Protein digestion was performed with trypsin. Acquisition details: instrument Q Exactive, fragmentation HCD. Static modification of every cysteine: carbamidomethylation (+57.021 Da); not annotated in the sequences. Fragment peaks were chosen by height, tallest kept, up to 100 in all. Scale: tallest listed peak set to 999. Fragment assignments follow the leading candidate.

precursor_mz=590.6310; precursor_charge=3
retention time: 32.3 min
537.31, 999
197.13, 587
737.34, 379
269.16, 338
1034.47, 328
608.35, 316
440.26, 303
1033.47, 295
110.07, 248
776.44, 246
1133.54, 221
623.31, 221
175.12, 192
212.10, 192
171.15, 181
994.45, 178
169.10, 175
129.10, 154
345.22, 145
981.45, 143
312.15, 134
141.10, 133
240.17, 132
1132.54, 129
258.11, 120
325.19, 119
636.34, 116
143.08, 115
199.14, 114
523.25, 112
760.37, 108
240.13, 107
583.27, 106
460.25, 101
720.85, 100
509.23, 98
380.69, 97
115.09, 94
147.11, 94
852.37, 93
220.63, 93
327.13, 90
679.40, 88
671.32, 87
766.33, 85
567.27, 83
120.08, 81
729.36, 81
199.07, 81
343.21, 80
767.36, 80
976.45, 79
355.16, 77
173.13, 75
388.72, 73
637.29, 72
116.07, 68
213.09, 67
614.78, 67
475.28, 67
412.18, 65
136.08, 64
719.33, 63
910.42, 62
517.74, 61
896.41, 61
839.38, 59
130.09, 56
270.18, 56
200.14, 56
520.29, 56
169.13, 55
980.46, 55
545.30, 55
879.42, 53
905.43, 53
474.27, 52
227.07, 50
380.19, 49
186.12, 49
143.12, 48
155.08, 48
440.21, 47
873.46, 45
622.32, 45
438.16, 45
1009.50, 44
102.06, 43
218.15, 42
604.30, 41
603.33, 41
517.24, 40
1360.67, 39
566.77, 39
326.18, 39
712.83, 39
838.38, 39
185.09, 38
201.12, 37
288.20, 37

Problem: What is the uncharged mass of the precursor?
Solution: It comes to 1768.871 Da, via (m/z − 1.00728) × 3.

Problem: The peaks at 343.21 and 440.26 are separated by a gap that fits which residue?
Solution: Difference 97.05, in line with proline (P) (residue mass 97.05).

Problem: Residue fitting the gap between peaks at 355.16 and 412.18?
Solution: Between the peaks lies a gap of 57.02, matching glycine (G), for which the residue mass is 57.02.

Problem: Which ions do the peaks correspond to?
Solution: y(1)+ 175.12 | y(3)+ 343.21 | y(4)+ 440.26 | y(4)++ 220.63 | y(5)+ 537.31 | y(5)++ 269.16 | y(6)+ 608.35 | y(8)+ 776.44 | y(8)++ 388.72 | b(2)+ 143.08 | b(3)+ 258.11 | b(4)+ 355.16 | b(5)+ 412.18 | b(6)+ 509.23 | b(9)+ 766.33 | b(10)+ 879.42 | b(11)+ 994.45 | y(3)-NH3+ 326.18 | y(5)-NH3+ 520.29 | y(9)-H2O+ 873.46 | y(13)-H2O++ 622.32 | a(2)+ 115.09 | int. GPG 212.10 | int. PAA 240.13 | int. PGPGA 380.19 | int. PGAELD 583.27 | E immonium 102.06

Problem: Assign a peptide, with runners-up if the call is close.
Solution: AADPGPGAELDPAAPPPAR (prob. 0.99)

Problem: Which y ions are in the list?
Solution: y1, y3, y4, y5, y6 and y8.

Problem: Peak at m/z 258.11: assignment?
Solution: m/z 258.11 is labelled b(3)+, which refers to the first 3 residues (AAD), charge 1+.

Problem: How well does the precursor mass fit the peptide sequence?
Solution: Referenced to the computed m/z of 590.6321, the error is -1.8 ppm.